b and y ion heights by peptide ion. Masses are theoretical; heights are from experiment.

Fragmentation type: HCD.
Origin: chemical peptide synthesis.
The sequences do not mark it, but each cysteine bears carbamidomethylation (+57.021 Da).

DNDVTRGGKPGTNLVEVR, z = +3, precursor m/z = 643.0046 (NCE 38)
175.119=58 y1
230.077=25 b2
274.187=100 y2
345.104=33 b3
403.230=26 y3
444.173=5 b4
492.777=21 y9++
502.298=59 y4
520.760=5 b10++
615.382=46 y5
656.816=5 b13++
701.321=9 b6
729.425=44 y6
742.421=13 y14++
758.343=5 b7
791.955=11 y15++
815.364=16 b8
827.413=5 b16++
830.473=25 y7
849.468=15 y16++
887.495=55 y8
943.459=44 b9
984.547=53 y9

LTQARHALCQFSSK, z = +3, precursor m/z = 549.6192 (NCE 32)
147.113=12 y1
215.139=12 b2
234.145=15 y2
321.177=12 y3
354.201=14 b6++
378.671=1 y6++
389.720=18 b7++
435.213=2 y7++
446.262=7 b8++
468.245=11 y4
526.277=6 b9++
539.261=2 y9++
570.336=5 b5
590.306=13 b10++
596.304=7 y5
617.311=7 y10++
652.830=39 y11++
663.840=5 b11++
707.395=10 b6
716.859=85 y12++
750.872=3 b13++
756.334=30 y6
767.383=100 y13++
778.432=11 b7
869.419=14 y7
891.516=5 b8
940.456=6 y8
1077.515=1 y9

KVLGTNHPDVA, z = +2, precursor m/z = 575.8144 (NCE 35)
189.123=19 y2
228.171=45 b2
304.150=4 y3
341.255=20 b3
375.716=13 b7++
398.276=2 b4
401.203=73 y4
424.243=2 b8++
462.233=2 y9++
481.756=100 b9++
499.324=2 b5
531.291=18 b10++
538.262=12 y5
613.367=5 b6
652.305=5 y6
750.426=34 b7
753.353=5 y7
810.374=33 y8
847.478=1 b8
923.458=72 y9
962.505=2 b9
1022.527=21 y10

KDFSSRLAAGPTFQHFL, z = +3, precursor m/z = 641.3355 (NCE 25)
132.102=5 y1
244.129=14 b2
279.170=38 y2
391.198=4 b3
416.229=22 y3
445.232=12 y7++
453.246=9 b8++
473.743=5 y8++
488.764=11 b9++
509.261=3 y9++
517.275=12 b10++
544.288=4 y4
616.325=11 b12++
689.859=15 b13++
691.356=4 y5
722.888=3 y13++
753.889=82 b14++
766.404=16 y14++
792.404=5 y6
822.418=48 b15++
839.939=48 y15++
889.457=10 y7
897.452=100 y16++
905.484=3 b8
946.478=7 y8
976.521=5 b9
1017.515=6 y9
1033.542=4 b10

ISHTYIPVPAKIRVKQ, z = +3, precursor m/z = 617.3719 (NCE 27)
147.076=15 y1
201.123=3 b2
275.171=2 y2
322.216=1 y5++
338.182=11 b3
358.192=3 b6++
374.240=1 y3
386.264=4 y6++
406.719=26 b7++
421.782=1 y7++
439.230=9 b4
456.253=2 b8++
470.309=100 y8++
519.843=1 y9++
530.341=3 y4
568.369=24 y10++
602.293=14 b5
624.911=10 y11++
643.425=9 y5
706.443=14 y12++
715.377=34 b6
756.967=24 y13++
771.520=7 y6
812.430=3 b7
825.496=5 y14++
842.557=8 y7
852.520=3 b15++
869.012=2 y15++
911.499=12 b8
939.610=46 y8
1038.678=1 y9
1135.731=4 y10

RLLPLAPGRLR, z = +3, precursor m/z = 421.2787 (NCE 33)
175.119=20 y1
222.656=1 y3++
240.668=9 b4++
270.192=6 b2
288.203=5 y2
299.693=43 y5++
335.211=10 y6++
383.277=100 b3
391.753=2 y7++
440.280=35 y8++
444.304=1 y3
480.329=3 b4
487.817=14 b9++
496.822=19 y9++
501.326=5 y4
544.359=2 b10++
553.364=22 y10++
593.413=47 b5
598.378=45 y5
664.450=21 b6
669.415=11 y6
782.500=3 y7
818.525=1 b8
879.552=7 y8

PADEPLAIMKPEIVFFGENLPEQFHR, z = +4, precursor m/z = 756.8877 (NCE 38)
169.097=16 b2
175.119=22 y1
284.124=28 b3
312.178=5 y2
407.204=20 y6++
413.167=26 b4
459.246=6 y3
510.219=5 b5
587.305=17 y4
623.304=11 b6
694.341=22 b7
716.347=11 y5
807.425=12 b8
813.400=100 y6
926.484=10 y7
938.465=7 b9
1040.527=9 y8
1226.591=9 y10
1373.660=5 y11

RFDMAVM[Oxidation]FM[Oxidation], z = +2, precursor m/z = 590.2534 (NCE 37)
166.053=100 y1
304.177=2 b2
313.122=40 y2
419.204=31 b3
434.196=2 b7++
460.157=3 y3
550.244=19 b4
621.281=62 b5
720.350=77 b6
867.385=30 b7
1014.454=3 b8

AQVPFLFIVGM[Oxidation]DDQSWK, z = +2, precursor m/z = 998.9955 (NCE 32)
147.113=3 y1
200.103=100 b2
299.171=15 b3
333.192=9 y2
420.224=10 y3
548.283=9 y4
663.310=9 y5
778.337=8 y6
803.445=3 b7
849.913=6 y14++
925.372=7 y7
982.393=51 y8
1081.462=40 y9
1194.546=27 y10
1341.614=29 y11
1454.698=8 y12
1698.820=17 y14

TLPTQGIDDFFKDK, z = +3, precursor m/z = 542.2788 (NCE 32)
147.113=32 y1
215.139=44 b2
262.140=23 y2
269.155=8 y4++
342.689=9 y5++
390.235=17 y3
400.203=7 y6++
457.716=6 y7++
537.303=23 y4
542.769=12 y9++
606.798=17 y10++
657.322=31 y11++
684.372=18 y5
705.849=100 y12++
711.404=8 b7
799.398=17 y6
914.425=30 y7
1027.510=8 y8
1084.531=40 y9
1212.589=10 y10
1313.637=12 y11

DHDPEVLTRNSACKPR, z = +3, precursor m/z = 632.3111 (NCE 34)
175.119=11 y1
253.093=49 b2
368.120=21 b3
601.825=5 y10++
632.799=39 b11++
651.359=9 y11++
715.880=3 y12++
764.407=100 y13++
821.920=26 y14++

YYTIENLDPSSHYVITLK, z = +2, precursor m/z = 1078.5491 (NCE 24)
147.113=4 y1
260.197=7 y2
327.134=8 b2
361.245=26 y3
428.182=18 b3
474.329=17 y4
541.266=6 b4
573.397=7 y5
670.308=9 b5
736.460=5 y6
743.899=7 y13++
784.351=5 b6
808.420=10 y14++
864.962=11 y15++
897.435=15 b7
898.430=4 b15++
915.486=38 y16++
948.954=5 b16++
960.551=5 y8
997.017=8 y17++
1005.496=5 b17++
1012.462=33 b8
1144.636=100 y10
1259.663=59 y11
1372.747=15 y12
1486.790=32 y13
1615.833=21 y14
1682.770=9 b14
1795.854=14 b15